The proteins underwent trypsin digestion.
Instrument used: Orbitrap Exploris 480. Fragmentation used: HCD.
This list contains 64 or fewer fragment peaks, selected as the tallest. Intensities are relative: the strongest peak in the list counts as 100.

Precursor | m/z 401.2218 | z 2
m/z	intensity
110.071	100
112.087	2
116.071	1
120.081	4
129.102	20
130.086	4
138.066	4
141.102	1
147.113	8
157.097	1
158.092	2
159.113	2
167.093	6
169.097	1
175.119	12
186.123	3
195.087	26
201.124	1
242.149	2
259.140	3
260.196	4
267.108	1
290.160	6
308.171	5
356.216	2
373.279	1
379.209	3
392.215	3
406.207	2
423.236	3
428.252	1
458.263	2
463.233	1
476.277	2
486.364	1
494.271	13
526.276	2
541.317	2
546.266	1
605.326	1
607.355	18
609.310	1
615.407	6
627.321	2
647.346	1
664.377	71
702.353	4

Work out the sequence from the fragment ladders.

Neutral precursor mass: 800.429 Da, from m/z 401.2218 at charge 2+.

The y series is read from the C-terminus and starts from water plus a proton (19.018):
y1 175.119: +156.101 = R
y3 423.236: +248.117 = possibly F + T (order not shown)
y4 494.271: +71.035 = A
y5 607.355: +113.084 = L/I
y6 664.377: +57.022 = G
Gap from the last y ion to MH+: 137.06 = H

For the b series, read from the N-terminus and start from a proton (1.007):
b2 195.087: +194.080 = possibly G + H (order not shown)
b3 308.171: +113.084 = L/I
b4 379.209: +71.038 = A
b5 526.276: +147.067 = F
b6 627.321: +101.045 = T
Remainder from the last b ion to MH+ minus water: 156.10 = R

We match the spectrum to HGLAFTR, calculated mass 800.429 Da. These steps cannot tell L from I.

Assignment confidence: 99%
Fragment annotation: 175.119 [y1]; 423.236 [y3]; 494.271 [y4]; 607.355 [y5]; 664.377 [y6]; 195.087 [b2]; 308.171 [b3]; 379.209 [b4]; 526.276 [b5]; 627.321 [b6]; 158.092 [y1-NH3]; 259.140 [y2-NH3]; 406.207 [y3-NH3]; 647.346 [y6-NH3]; 290.160 [b3-H2O]; 609.310 [b6-H2O]; 167.093 [a2]; 392.215 [precursor-H2O(2+)]; 242.149 [internal GLA]; 110.071 [immonium H]; 112.087 [immonium R-NH3]; 120.081 [immonium F]